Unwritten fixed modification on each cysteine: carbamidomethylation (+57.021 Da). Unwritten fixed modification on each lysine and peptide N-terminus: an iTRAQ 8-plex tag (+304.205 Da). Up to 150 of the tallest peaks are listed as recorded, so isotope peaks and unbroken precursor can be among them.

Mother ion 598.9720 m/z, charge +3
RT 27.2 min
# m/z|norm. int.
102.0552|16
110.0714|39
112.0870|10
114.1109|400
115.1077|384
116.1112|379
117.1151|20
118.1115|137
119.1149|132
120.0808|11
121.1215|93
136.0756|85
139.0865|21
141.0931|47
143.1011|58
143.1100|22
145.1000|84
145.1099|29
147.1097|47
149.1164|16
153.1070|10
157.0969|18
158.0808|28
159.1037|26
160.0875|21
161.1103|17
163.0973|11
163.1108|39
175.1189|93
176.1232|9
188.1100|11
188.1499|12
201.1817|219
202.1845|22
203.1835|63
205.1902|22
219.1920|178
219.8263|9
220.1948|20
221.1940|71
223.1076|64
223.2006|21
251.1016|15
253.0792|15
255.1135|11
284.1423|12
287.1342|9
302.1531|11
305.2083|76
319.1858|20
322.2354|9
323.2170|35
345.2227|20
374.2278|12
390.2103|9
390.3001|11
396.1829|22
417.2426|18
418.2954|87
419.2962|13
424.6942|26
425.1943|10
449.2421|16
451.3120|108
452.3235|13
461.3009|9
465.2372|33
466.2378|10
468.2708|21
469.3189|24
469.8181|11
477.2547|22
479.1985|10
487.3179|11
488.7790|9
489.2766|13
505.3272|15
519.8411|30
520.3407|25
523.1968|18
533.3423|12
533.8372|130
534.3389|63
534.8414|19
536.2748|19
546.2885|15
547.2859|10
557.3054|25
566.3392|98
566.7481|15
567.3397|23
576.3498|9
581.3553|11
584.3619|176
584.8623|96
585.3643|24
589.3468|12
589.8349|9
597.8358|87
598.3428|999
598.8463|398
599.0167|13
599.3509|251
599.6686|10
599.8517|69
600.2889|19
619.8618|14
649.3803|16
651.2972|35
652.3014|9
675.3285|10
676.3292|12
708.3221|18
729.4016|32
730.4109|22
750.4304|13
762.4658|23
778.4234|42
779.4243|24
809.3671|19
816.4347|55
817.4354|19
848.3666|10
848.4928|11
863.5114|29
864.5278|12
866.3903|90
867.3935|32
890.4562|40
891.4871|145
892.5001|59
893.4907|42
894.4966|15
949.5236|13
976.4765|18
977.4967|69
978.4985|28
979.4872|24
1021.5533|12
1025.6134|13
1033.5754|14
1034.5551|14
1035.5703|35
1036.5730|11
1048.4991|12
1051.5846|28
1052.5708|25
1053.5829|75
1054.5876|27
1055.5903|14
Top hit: CADGTGISYDK - 0.99
Monoisotopic mass: 1793.9079 Da
Cleavages seen: 10 of 10
Protein: MAM domain-containing protein (C7M84_003986, A0A423TLP1)
Organism: Penaeus vannamei
Peak assignments: 114.1109 [reporter], 115.1077 [reporter], 116.1112 [reporter], 117.1151 [reporter], 118.1115 [reporter], 119.1149 [reporter], 121.1215 [reporter], 136.0756 [imm(Y)], 305.2083 [tag ion], 451.3120 [y1], 465.2372 [b1], 466.2378 [b1 isotope], 536.2748 [b2], 566.3392 [y2], 567.3397 [y2 isotope], 651.2972 [b3], 652.3014 [b3 isotope], 708.3221 [b4], 729.4016 [y3], 730.4109 [y3 isotope], 809.3671 [b5], 816.4347 [y4], 817.4354 [y4 isotope], 866.3903 [b6], 867.3935 [b6 isotope], 1048.4991 [b8-H2O]

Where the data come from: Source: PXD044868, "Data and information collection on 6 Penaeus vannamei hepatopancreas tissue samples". The sample was obtained from Penaeus vannamei. Conditions of this sample: material: hepatopancreas; treatment: white spot syndrome virus infection; time: 12 h post infection. Protease: trypsin. Source instrument: Q Exactive HF.